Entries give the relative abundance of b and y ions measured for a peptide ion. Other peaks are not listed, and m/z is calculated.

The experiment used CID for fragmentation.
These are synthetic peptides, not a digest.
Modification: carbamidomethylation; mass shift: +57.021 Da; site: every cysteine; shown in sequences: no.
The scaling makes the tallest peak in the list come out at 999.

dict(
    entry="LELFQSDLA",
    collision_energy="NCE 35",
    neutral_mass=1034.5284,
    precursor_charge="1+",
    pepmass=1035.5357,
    mz_values=[356.218,503.286,533.257,631.345,680.325,718.377,793.409,833.404,922.452,946.488],
    intensity_values=[20,20,60,110,70,60,90,400,50,999],
    ion=["b_3","b_4","y_5","b_5","y_6","b_6","y_7","b_7","y_8","b_8"]
)

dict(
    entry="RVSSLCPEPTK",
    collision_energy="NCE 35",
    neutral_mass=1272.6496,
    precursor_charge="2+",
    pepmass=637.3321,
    mz_values=[248.160,345.213,430.241,543.325,564.279,571.309,703.356,731.339,800.408,929.451,931.455,1018.487,1117.556,1127.551],
    intensity_values=[40,390,10,90,10,190,370,40,20,999,30,20,30,100],
    ion=["y_2","y_3","b_4","b_5","b_10++","y_5","b_6","y_6","b_7","b_8","y_8","y_9","y_10","b_10"]
)

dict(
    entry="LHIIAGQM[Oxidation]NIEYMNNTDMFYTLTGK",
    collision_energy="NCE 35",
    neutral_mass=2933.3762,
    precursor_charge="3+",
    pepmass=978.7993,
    mz_values=[305.182,364.234,418.266,477.318,480.747,497.761,519.314,538.260,548.355,554.303,605.377,618.824,645.805,682.377,700.356,702.827,733.436,765.876,768.347,822.897,829.445,849.879,880.471,914.400,930.443,960.486,970.942,987.956,994.514,1027.964,1053.476,1075.513,1101.481,1107.598,1127.010,1165.510,1176.561,1194.021,1208.542,1229.540,1236.641,1259.066,1286.082,1290.604,1315.608,1366.132,1394.643,1399.704,1404.646,1530.744,1535.687,1644.787,1698.750,1827.793],
    intensity_values=[150,120,150,90,20,40,270,20,100,60,60,170,10,420,340,60,130,290,180,380,350,140,549,230,490,999,100,30,60,80,270,519,90,240,160,50,470,80,400,340,340,270,50,250,370,300,90,220,470,100,210,30,60,60],
    ion=["y_3","b_3","y_4","b_4","y_8++","b_9++","y_5","y_9++","b_5","b_10++","b_6","b_11++","y_11++","y_6","b_12++","y_12++","b_7","b_13++","y_13++","b_14++","y_7","y_14++","b_8","y_15++","b_16++","y_8","y_16++","b_17++","b_9","y_17++","b_18++","y_9","y_18++","b_10","b_19++","y_19++","y_10","y_20++","b_20++","y_21++","b_11","b_21++","y_22++","y_11","b_22++","b_23++","b_24++","b_12","y_12","b_13","y_13","b_14","y_14","y_15"]
)

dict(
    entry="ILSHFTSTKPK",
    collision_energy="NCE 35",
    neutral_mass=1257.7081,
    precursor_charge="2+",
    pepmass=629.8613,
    mz_values=[227.175,244.166,299.671,314.207,350.195,372.261,393.711,404.732,444.235,451.266,473.308,508.282,516.777,556.809,560.340,573.319,598.335,661.388,699.382,786.414,808.456,887.462,945.515,1015.557,1032.547,1112.610],
    intensity_values=[76,271,43,43,22,109,22,54,130,130,467,239,999,174,185,304,662,348,109,130,554,152,87,500,282,98],
    ion=["b_2","y_2","b_5++","b_3","b_6++","y_3","b_7++","y_7++","b_8++","b_4","y_4","b_9++","y_9++","b_10++","y_5","y_10++","b_5","y_6","b_6","b_7","y_7","b_8","y_8","b_9","y_9","b_10"]
)

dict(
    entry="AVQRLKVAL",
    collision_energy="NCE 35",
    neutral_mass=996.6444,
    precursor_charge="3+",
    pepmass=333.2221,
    mz_values=[171.113,350.247,414.277,433.782,463.811],
    intensity_values=[90,10,999,70,90],
    ion=["b_2","y_6++","y_7++","b_8++","y_8++"]
)

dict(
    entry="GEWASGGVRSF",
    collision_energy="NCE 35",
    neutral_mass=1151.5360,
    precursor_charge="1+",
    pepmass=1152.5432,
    mz_values=[622.331,645.263,709.363,744.331,780.400,900.432,966.479,987.464],
    intensity_values=[40,20,40,50,30,190,999,110],
    ion=["y_6","b_7","y_7","b_8","y_8","b_9","y_9","b_10"]
)

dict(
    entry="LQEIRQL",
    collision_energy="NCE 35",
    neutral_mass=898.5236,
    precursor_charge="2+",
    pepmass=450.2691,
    mz_values=[242.150,260.160,371.193,384.722,393.727,416.262,484.277,529.346,640.378,658.388,768.436,786.447],
    intensity_values=[420,10,160,310,110,130,40,210,60,999,30,30],
    ion=["b_2","y_2","b_3","b_6++","y_6++","y_3","b_4","y_4","b_5","y_5","b_6","y_6"]
)

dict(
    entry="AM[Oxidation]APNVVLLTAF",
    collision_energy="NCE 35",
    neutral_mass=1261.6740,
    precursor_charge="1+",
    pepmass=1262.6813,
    mz_values=[564.339,600.281,699.349,812.433,925.518,973.572,1026.565,1044.609,1097.602],
    intensity_values=[20,90,170,230,599,90,539,40,999],
    ion=["y_5","b_6","b_7","b_8","b_9","y_9","b_10","y_10","b_11"]
)

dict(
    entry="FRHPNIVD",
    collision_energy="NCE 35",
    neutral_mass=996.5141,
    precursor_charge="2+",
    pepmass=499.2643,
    mz_values=[233.113,304.177,326.669,383.211,425.730,432.746,441.236,557.293,652.331,694.352,765.415],
    intensity_values=[40,40,170,450,120,999,180,70,50,30,120],
    ion=["y_2","b_2","b_5++","b_6++","y_7++","b_7++","b_3","y_5","b_5","y_6","b_6"]
)

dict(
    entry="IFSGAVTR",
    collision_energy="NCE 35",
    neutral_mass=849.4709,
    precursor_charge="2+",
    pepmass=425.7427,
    mz_values=[175.119,261.160,276.167,348.192,369.201,375.235,405.213,446.272,476.250,503.294,575.319,590.326,737.394],
    intensity_values=[14,391,29,58,14,58,29,29,29,87,14,999,58],
    ion=["y_1","b_2","y_2","b_3","y_7++","y_3","b_4","y_4","b_5","y_5","b_6","y_6","y_7"]
)

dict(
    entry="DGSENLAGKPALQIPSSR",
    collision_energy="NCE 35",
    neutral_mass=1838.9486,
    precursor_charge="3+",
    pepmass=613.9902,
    mz_values=[223.622,260.088,280.164,349.183,389.130,400.735,446.236,484.780,503.173,520.754,548.827,559.320,577.296,641.325,669.399,687.294,697.867,726.420,744.316,790.941,800.462,834.457,871.500,872.411,968.552,969.464,1040.501,1096.647,1153.669,1281.643],
    intensity_values=[30,20,10,20,30,30,999,290,50,20,130,280,559,180,270,390,579,160,30,100,40,20,20,90,310,150,20,20,40,10],
    ion=["y_4++","b_3","y_5++","y_3","b_4","y_7++","y_4","y_9++","b_5","b_11++","y_10++","y_5","b_12++","b_13++","y_13++","b_7","b_14++","y_14++","b_8","y_15++","y_7","y_16++","y_8","b_9","y_9","b_10","b_11","y_10","y_11","b_13"]
)